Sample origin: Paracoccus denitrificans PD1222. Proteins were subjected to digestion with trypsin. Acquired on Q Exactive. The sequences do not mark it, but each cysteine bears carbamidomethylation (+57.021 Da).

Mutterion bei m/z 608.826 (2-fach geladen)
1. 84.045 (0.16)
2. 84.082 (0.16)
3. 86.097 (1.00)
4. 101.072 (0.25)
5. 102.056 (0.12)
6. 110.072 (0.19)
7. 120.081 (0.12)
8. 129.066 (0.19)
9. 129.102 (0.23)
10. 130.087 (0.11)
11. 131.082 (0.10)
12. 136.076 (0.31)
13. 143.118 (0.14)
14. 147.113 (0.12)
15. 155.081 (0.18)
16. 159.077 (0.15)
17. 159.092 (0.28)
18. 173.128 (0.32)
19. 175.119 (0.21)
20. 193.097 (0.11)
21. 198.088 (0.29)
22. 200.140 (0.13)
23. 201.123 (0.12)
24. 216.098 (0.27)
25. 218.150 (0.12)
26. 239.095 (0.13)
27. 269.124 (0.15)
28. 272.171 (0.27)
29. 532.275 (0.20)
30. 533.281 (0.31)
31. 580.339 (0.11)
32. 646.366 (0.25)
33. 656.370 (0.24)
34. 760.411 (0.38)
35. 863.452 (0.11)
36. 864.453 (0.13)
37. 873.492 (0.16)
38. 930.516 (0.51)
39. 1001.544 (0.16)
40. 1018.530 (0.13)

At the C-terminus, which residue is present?
Arginine (R).

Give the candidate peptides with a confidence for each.
GASAGLNLNFPR, probability 99%

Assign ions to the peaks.
* 86.097 = immonium L/I
* 101.072 = a2+
* 120.081 = immonium F
* 129.066 = b2+
* 131.082 = int(AS-CO)
* 159.077 = int(AS)
* 175.119 = y1+
* 198.088 = b3-H2O+
* 216.098 = b3+
* 269.124 = b4-H2O+
* 272.171 = y2+
* 533.281 = y4+
* 646.366 = y5+
* 760.411 = y6+
* 873.492 = y7+
* 930.516 = y8+
* 1001.544 = y9+

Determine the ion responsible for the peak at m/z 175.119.
m/z 175.119 is identified as y1+, representing the last residue (R), charge 1+.

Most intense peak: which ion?
m/z 86.097 is immonium L/I: the immonium ion of leucine or isoleucine.